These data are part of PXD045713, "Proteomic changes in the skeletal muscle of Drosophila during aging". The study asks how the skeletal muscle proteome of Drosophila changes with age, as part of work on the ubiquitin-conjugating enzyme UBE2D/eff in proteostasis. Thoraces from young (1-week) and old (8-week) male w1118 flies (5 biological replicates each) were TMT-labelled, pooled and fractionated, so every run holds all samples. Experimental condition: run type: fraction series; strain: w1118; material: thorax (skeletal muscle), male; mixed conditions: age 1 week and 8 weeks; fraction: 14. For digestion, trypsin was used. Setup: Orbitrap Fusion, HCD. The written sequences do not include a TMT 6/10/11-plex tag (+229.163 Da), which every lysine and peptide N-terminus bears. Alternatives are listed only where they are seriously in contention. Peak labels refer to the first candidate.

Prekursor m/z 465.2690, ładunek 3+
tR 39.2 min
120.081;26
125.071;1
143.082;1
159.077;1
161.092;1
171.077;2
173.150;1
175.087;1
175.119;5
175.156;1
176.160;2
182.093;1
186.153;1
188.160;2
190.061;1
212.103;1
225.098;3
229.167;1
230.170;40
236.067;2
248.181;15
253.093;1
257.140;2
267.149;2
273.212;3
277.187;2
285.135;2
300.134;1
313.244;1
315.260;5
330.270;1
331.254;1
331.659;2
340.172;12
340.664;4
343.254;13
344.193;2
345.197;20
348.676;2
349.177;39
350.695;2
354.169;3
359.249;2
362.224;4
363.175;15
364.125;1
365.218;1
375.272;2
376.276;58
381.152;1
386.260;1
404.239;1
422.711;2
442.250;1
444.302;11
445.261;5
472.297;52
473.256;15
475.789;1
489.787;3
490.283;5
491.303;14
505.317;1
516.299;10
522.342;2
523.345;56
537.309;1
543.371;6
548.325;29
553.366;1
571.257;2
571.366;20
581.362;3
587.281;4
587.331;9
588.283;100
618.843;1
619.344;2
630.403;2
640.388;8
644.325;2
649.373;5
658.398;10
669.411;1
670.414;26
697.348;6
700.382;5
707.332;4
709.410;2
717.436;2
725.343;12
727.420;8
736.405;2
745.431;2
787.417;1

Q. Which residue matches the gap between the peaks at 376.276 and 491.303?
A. The gap is 115.027, which matches aspartate (D), residue mass 115.027.

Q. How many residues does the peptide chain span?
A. A total of 9 residues.

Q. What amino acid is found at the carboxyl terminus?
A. Lysine (K).

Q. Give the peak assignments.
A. y1 (376.276), y2 (491.303), y3 (548.325), y4 (649.373), y5 (736.405), b1 (343.254), b2 (472.297), b3 (571.366), b4 (658.398), b5 (745.431), y1-NH3 (359.249), b4-H2O (640.388), b5-H2O (727.420), a1 (315.260), a2 (444.302), a3 (543.371), a4 (630.403), a5 (717.436), cleaved tag (230.170)

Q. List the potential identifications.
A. LEVSSTGDK
Reliability: 0.99

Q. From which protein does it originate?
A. LD35843p (Dmel\CG8187, Q7K1W5), residues 341 to 349.

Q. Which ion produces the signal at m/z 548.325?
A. m/z 548.325 corresponds to y3, i.e. the last 3 residues (GDK), charge 1+.

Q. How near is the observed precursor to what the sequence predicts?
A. A theoretical m/z of 465.2695 puts the error at -1.0 ppm.